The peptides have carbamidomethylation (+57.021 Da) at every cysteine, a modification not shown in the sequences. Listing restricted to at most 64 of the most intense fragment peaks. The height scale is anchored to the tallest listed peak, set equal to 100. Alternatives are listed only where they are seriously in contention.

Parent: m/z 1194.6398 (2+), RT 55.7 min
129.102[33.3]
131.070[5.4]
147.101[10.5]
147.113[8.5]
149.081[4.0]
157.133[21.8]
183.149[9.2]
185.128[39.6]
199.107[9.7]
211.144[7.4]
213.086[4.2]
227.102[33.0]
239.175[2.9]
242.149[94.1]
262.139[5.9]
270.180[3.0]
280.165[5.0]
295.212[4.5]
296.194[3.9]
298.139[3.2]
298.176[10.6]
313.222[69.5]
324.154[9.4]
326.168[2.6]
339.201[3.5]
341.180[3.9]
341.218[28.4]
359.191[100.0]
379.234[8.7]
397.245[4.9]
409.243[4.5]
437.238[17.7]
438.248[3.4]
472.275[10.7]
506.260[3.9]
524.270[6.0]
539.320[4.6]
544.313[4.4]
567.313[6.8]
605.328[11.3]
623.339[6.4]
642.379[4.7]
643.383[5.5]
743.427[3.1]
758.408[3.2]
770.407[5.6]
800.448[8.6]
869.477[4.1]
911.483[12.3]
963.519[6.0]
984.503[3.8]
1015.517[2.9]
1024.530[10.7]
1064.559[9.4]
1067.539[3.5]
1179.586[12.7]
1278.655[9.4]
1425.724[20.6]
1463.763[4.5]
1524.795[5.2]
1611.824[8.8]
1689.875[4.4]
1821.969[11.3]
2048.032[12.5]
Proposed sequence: AIGVPEPLSVFVDTYGTGLIPDK
Estimated probability: 99%
Could also be: none found
Theoretical neutral mass: 2387.2624 Da; Bonds covered: 18 of 22; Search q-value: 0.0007; Precursor neutral mass: 2387.265 Da; Specificity: one end was not made by the enzyme
Fragment annotation:
y1 +K 147.113
y2 +D 262.139
y3 +P 359.191
y4 +I 472.275
y6 +GL 642.379
y7 +T 743.427
y8 +G 800.448
y9 +Y 963.519
y10 +T 1064.559
y11 +D 1179.586
y12 +V 1278.655
y13 +F 1425.724
y14 +V 1524.795
y15 +S 1611.824
y17 +PL 1821.969
y17²⁺ 911.483
y19²⁺ +PE 1024.530
b2 +AI 185.128
b3 +G 242.149
b4 +V 341.218
b6 +PE 567.313
y1-H2O 129.102
y3-H2O 341.180
y19-H2O²⁺ 1015.517
a2 157.133
a4 313.222
a6 539.320
int. PL-CO 183.149
int. PE-CO 199.107
int. PL 211.144
int. PD 213.086
int. PE 227.102
int. IGV 270.180
int. PLS-H2O 280.165
int. PLS 298.176
int. PEP 324.154
int. VPE 326.168
int. PLSV 397.245
int. PEPL 437.238
int. PEPLS 524.270
int. PLSVF 544.313
int. PEPLSV 623.339
int. PLSVFV 643.383

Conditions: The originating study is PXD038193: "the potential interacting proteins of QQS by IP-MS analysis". The sample comes from Arabidopsis thaliana. Sample details: material: anthers; time: flower stage 12-15; genotype: QQS overexpression (35S:QQS-Flag); extract: anti-FLAG immunoprecipitation. Digest: trypsin. Fragment spectra were generated by HCD and measured on LTQ.